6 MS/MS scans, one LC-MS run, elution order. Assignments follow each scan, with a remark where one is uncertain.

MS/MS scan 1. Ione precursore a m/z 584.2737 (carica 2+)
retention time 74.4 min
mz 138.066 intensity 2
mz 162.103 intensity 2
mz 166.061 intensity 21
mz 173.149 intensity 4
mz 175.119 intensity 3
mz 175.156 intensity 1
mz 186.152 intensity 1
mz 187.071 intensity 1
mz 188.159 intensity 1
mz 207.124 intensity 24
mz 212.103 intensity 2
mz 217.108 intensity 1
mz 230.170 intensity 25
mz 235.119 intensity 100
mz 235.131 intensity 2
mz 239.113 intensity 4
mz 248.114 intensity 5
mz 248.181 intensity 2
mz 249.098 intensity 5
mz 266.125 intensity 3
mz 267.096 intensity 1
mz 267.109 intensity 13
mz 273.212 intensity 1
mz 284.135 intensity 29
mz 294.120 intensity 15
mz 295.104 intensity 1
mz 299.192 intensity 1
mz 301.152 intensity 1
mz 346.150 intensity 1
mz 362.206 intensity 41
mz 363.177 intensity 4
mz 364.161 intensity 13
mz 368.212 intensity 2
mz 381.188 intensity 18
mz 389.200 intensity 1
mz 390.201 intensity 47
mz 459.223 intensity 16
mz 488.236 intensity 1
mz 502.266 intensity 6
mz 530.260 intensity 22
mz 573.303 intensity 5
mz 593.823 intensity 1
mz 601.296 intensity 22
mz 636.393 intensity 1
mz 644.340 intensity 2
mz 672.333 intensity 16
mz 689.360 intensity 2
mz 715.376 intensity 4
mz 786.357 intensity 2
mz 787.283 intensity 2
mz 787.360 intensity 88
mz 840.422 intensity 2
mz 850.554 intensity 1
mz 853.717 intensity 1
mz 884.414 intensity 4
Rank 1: not identified

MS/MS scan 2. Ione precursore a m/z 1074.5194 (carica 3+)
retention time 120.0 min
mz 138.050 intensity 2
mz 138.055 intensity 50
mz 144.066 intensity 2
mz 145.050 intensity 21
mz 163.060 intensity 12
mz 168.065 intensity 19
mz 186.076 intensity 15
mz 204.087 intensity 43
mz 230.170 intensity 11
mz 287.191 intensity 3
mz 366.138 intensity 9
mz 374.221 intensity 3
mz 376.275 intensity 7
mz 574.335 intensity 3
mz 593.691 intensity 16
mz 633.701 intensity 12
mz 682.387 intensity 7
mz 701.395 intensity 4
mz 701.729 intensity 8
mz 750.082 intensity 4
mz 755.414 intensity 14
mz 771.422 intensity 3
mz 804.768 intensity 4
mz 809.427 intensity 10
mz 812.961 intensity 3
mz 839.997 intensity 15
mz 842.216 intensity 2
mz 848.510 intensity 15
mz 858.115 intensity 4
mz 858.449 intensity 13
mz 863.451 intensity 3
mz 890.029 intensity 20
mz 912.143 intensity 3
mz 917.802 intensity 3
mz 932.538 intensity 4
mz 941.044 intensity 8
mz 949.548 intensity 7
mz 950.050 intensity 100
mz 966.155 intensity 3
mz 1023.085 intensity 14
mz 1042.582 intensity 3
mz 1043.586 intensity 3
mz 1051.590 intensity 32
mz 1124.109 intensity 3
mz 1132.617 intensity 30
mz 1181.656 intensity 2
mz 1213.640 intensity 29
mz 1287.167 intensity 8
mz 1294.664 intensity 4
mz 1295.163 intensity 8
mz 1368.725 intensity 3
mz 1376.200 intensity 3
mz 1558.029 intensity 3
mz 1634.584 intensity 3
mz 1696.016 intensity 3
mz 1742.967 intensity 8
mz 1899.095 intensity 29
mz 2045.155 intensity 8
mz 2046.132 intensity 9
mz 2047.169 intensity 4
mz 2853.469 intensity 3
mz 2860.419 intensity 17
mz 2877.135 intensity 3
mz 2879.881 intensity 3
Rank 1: unidentified

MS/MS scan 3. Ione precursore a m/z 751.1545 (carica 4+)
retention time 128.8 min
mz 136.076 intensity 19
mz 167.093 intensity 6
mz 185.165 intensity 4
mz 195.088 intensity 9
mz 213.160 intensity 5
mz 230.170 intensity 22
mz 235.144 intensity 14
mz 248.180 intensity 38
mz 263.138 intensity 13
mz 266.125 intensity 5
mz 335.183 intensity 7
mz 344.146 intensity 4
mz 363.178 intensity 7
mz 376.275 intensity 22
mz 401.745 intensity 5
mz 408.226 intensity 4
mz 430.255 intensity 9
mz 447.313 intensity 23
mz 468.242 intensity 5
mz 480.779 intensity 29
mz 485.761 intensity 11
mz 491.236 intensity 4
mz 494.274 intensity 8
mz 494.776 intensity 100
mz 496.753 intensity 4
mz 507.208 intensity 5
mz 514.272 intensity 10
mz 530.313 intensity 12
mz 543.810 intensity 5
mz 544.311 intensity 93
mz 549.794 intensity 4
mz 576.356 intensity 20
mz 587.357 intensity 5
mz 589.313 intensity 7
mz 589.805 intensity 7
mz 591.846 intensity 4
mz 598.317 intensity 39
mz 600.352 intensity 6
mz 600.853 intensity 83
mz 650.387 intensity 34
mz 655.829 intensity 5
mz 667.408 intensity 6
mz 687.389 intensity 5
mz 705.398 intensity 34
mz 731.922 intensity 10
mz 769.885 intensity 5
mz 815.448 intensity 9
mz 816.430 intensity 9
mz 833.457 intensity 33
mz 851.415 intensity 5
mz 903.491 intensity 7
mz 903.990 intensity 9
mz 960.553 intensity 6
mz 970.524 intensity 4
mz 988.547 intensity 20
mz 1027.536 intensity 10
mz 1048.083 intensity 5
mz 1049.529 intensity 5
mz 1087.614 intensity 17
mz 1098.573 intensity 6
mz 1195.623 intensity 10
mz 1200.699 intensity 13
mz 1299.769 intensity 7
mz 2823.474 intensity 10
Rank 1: unassigned

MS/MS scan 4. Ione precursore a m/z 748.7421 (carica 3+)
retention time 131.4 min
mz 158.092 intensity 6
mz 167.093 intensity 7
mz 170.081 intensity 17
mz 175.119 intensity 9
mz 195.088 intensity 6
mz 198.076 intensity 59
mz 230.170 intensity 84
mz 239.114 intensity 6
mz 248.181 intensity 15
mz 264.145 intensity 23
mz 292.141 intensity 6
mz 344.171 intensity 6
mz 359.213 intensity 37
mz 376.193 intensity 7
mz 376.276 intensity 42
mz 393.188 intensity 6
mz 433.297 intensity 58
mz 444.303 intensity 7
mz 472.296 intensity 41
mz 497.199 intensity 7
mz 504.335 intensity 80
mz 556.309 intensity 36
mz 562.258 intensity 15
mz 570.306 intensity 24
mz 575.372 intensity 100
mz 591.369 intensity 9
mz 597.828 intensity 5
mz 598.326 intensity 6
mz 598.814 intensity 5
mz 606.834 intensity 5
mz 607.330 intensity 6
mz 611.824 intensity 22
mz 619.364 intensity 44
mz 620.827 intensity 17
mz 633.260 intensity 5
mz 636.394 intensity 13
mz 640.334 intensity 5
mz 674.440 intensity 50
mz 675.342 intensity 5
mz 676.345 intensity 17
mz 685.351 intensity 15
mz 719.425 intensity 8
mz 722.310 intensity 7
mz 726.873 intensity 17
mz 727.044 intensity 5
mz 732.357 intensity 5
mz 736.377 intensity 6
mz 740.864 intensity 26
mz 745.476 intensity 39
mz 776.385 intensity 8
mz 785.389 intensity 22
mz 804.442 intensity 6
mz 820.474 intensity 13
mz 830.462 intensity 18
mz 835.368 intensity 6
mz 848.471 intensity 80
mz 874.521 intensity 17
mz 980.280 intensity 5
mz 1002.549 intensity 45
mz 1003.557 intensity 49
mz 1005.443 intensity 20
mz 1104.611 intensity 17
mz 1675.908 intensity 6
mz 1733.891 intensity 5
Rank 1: no peptide assigned

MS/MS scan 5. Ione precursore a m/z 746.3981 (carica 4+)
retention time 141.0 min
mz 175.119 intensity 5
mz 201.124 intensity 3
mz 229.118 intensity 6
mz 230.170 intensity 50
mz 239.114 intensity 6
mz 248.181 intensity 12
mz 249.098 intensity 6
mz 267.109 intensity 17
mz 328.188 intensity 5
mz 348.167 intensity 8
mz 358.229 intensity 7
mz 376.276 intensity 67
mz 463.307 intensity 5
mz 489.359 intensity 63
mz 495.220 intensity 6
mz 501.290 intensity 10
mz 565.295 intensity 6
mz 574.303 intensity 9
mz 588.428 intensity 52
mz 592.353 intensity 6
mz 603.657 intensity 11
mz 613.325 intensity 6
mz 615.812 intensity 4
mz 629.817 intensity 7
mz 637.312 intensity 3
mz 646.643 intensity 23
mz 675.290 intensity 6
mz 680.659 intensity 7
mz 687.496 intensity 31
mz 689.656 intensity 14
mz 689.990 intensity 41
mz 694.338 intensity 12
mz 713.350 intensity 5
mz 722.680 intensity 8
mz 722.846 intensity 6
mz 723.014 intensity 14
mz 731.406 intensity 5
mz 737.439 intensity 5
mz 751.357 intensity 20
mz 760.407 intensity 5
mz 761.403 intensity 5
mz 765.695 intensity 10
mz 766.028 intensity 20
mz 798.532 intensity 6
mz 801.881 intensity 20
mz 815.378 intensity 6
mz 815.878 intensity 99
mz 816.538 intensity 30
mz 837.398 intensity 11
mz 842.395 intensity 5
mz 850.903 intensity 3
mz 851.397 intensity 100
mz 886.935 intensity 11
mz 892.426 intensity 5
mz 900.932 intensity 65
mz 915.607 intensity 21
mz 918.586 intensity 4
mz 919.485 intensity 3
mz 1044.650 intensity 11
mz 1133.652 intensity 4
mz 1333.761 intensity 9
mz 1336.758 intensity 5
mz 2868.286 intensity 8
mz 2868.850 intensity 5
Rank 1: unassigned

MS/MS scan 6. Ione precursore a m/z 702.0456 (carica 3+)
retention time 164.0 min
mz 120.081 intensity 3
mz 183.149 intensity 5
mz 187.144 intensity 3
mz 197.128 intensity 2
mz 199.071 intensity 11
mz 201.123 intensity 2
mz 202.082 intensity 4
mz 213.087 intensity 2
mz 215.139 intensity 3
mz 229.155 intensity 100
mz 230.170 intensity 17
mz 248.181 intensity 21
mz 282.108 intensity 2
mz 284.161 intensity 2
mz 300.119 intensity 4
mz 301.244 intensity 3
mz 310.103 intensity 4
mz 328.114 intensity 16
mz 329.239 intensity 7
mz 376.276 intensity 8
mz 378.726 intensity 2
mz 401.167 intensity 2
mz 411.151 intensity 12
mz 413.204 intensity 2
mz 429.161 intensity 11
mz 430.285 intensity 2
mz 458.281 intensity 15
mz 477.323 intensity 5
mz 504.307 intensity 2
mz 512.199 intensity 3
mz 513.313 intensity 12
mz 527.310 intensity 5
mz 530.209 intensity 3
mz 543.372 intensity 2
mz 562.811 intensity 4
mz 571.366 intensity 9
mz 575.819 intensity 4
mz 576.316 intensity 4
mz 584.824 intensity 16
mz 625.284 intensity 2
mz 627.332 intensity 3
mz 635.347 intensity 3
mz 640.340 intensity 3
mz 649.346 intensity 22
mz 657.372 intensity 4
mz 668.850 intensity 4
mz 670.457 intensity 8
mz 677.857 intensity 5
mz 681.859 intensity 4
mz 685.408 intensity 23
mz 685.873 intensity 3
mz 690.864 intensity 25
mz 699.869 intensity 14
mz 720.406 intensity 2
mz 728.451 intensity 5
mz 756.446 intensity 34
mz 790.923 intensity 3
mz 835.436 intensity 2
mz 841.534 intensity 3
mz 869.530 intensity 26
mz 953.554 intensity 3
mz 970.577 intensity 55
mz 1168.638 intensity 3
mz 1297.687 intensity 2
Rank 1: not identified

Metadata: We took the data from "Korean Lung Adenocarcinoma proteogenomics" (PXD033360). The sample material stems from Homo sapiens. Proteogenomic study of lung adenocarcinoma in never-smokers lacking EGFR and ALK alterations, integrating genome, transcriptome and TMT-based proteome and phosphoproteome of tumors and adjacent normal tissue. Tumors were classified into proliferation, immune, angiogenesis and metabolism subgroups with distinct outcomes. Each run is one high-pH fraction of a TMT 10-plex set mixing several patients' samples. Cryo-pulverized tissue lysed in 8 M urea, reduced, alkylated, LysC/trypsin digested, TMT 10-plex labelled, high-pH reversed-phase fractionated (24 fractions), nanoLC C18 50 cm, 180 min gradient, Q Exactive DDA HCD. The sample: material: lung tissue; clinical group: never-smoker lung adenocarcinoma without EGFR or ALK alteration; extract: tryptic peptides, high-pH reversed-phase fraction, global proteome; fraction: 12. Digestion enzyme: trypsin. Tandem mass spectra were obtained on Q Exactive by means of HCD fragmentation.